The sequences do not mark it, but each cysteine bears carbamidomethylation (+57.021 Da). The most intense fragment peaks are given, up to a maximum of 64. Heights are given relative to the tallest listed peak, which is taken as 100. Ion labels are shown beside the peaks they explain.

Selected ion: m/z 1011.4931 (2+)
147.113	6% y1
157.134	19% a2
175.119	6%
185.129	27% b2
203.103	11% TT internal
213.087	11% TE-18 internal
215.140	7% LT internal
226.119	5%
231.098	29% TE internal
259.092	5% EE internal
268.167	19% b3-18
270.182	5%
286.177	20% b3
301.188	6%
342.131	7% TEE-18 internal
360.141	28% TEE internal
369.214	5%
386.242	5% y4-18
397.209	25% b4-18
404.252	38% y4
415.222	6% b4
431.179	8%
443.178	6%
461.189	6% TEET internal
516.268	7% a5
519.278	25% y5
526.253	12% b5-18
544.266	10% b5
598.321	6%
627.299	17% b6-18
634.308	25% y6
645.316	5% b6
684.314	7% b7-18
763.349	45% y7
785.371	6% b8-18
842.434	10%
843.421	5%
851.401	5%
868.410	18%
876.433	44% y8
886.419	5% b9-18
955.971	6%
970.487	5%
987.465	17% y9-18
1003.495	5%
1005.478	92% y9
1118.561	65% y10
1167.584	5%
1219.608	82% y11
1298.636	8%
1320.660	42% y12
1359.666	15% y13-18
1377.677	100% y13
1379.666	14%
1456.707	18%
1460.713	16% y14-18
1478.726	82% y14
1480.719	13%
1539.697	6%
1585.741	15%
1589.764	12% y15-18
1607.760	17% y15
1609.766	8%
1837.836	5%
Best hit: ALTEETGTTIEIEDDGTVK
Match confidence: very strong, 99%
Modifications: none; Theoretical neutral mass: 2020.9688 Da; Precursor error: +1.4 ppm; Bond coverage: 15 of 18; From protein: Polyribonucleotide nucleotidyltransferase (pnp, A0ABD0BLY5); Location: 578-596; Observed mass: 2020.972 Da; Order not fixed by the main ion series: A1-L2, G16-V18

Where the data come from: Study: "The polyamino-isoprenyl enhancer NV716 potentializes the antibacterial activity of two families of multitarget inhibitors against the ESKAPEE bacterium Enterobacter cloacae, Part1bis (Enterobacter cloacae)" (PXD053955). Taxonomy: Enterobacter cloacae. The study tests whether the membrane-permeabilizing enhancer NV716 lets oxadiazolone (OX) and cyclipostin/cyclophostin (CyC) inhibitors act on Enterobacter cloacae. It identifies their protein targets by click-chemistry activity-based protein profiling. Cultures were treated with alkyne probes iBPyneOX or CyC32yne plus NV716, or DMSO plus NV716 as the control. Biotin-clicked proteins were enriched on streptavidin and compared by label-free quantification. Recorded for this sample: strain: ATCC 23355; material: cell lysate; extract: streptavidin enrichment of click-labelled proteins. The protein sample was treated with trypsin for digestion. Measured on Q Exactive Plus. These are deconvoluted peaks, so an ion of higher charge, the precursor included, can appear at its 1+ m/z.